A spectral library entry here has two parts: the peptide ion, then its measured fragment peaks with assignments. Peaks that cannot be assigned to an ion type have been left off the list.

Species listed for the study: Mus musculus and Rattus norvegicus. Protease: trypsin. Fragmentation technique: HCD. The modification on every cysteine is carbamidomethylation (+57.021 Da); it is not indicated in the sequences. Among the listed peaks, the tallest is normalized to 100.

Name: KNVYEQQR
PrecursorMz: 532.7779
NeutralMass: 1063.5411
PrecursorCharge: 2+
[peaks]
175.119 = 13 y1
226.118 = 16 b2-NH3
243.145 = 8 b2
324.206 = 7 b3-H2O
325.186 = 13 b3-NH3
342.212 = 5 b3
431.236 = 15 y3
524.264 = 18 precursor-NH3++
560.276 = 14 y4
723.338 = 66 y5
822.404 = 56 y6
919.420 = 12 y7-NH3
936.450 = 100 y7
//
Estimated probability: 99%

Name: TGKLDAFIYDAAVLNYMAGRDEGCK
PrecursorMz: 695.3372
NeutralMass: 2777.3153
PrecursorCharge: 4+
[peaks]
120.081 = 30 immonium F
129.102 = 8 y1-H2O
136.076 = 100 immonium Y
143.117 = 5 AV-CO internal
147.112 = 7 y1
171.113 = 5 AV internal
187.071 = 5 DA internal
228.133 = 6 LN internal
258.108 = 10 DAA internal
279.096 = 11 YD internal
350.134 = 7 YDA internal
357.178 = 6 DAAV internal
364.168 = 4 y3
421.174 = 4 YDAA internal
493.208 = 5 y4
515.280 = 4 b5
586.323 = 8 b6
593.753 = 4 y10++
650.773 = 9 y11++
651.271 = 10 y11++ isotope
707.314 = 22 y12++
733.388 = 33 b7
756.849 = 11 y13++
757.349 = 12 y13++ isotope
792.367 = 12 y14++
792.870 = 13 y14++ isotope
821.346 = 5 y7
827.883 = 9 y15++
828.379 = 11 y15++ isotope
846.471 = 20 b8
885.393 = 13 y16++
892.398 = 9 y8
966.930 = 9 y17++
1186.498 = 4 y10
1300.532 = 8 y11
1413.622 = 5 y12
//
Estimated probability: 99%